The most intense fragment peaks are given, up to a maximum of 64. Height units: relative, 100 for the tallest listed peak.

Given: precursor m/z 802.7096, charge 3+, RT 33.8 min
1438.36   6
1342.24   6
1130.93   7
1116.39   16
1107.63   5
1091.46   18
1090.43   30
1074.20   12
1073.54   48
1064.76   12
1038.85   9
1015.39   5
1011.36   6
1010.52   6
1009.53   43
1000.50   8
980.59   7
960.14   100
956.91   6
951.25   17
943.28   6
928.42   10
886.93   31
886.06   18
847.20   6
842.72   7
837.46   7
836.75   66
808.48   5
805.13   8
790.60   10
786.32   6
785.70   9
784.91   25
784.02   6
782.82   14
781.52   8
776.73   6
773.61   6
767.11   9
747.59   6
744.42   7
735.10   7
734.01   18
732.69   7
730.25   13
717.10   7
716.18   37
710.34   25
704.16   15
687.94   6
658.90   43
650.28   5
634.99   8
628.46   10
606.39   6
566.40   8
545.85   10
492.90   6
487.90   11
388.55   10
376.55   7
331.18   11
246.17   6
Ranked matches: {"FIQVFVGKGNPEM[Oxidation]TEM[Oxidation]DFER": "99%"}
Mods: oxidation on M13 and oxidation on M16
Error: +1.6 ppm
Backbone bonds with an ion: 11 of 19
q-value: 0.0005
Protein match: Glutamate synthase (NADH) large subunit (C8U37_10539, A0A2T5IMV9)
Protein's organism: Trichococcus patagoniensis
Observed mass: 2405.107 Da
Explained peaks:
- y7, 943.28
- y12^2, 744.42
- y14^2, 836.75
- y15^2, 886.06
- y16^2, 960.14
- y17^2, 1009.53
- y18^2, 1073.54
- b4, 487.90
- b5, 634.99
- b6, 734.01
- b10, 1090.43
- b10^2, 545.85
- b14^2, 782.82
- b15^2, 847.20
- b19^2, 1116.39
- y17-18^2, 1000.50
- b12^2 or y10^2, 658.90
- y16-17^2 or y16-18^2, 951.25
- y18-17^2 or y18-18^2, 1064.76
- b6 iso1, 735.10
- b10 iso1, 1091.46

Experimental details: The sample originates from Trichococcus patagoniensis. Conditions of this sample: strain: DSM 18806T; material: cells; treatment: growth at 30 °C; extract: French press lysate, in-gel tryptic digest; fraction: gel slice a. Digestion of the proteins employed trypsin. Peptides were fragmented with CID and the spectra were recorded on LTQ Orbitrap. Fragments were measured at unit resolution, so match them within 0.5 m/z.